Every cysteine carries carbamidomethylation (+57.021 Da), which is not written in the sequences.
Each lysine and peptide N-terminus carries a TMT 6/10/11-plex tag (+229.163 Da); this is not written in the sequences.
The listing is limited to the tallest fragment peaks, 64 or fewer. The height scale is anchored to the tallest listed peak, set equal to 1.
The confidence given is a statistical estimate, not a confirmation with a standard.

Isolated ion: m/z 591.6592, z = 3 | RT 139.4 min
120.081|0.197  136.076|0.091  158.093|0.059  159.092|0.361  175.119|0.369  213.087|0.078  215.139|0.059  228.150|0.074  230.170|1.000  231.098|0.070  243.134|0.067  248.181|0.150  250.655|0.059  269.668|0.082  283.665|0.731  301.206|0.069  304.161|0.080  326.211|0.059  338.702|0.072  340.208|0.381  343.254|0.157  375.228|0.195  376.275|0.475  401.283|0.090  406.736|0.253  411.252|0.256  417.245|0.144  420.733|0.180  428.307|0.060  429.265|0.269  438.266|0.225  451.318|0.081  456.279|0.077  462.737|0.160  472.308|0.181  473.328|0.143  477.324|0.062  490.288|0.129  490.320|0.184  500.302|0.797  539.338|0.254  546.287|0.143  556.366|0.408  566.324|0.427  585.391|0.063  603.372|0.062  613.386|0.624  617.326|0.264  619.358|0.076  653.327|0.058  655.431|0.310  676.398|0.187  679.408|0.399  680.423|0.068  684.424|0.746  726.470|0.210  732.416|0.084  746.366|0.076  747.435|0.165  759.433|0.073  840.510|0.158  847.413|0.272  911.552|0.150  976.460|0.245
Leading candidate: AQALAIETEAELQ(deam)R (confident)
PTMs: deamidation on Q13; Bond coverage: 13 of 13; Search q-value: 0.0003; From protein: Major vault protein (MVP, Q14764); Location: 748-761; Organism: Homo sapiens; Order not fixed by the main ion series: none
Peak annotations:
y1-NH3	158.093
y1	175.119
cleaved tag	230.170
b1	301.206
y2	304.161
b2-H2O	411.252
y3	417.245
b2	429.265
a3	472.308
b3	500.302
y4	546.287
a4	585.391
b4	613.386
y5	617.326
b5	684.424
y6	746.366
y7	847.413
y8	976.460

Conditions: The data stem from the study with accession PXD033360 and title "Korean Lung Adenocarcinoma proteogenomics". Sample organism: Homo sapiens. The sample: material: lung tissue; clinical group: never-smoker lung adenocarcinoma without EGFR or ALK alteration; extract: tryptic peptides, high-pH reversed-phase fraction, global proteome; fraction: 12. The protein sample was treated with trypsin for digestion. Tandem mass spectra were obtained on Q Exactive by means of HCD fragmentation.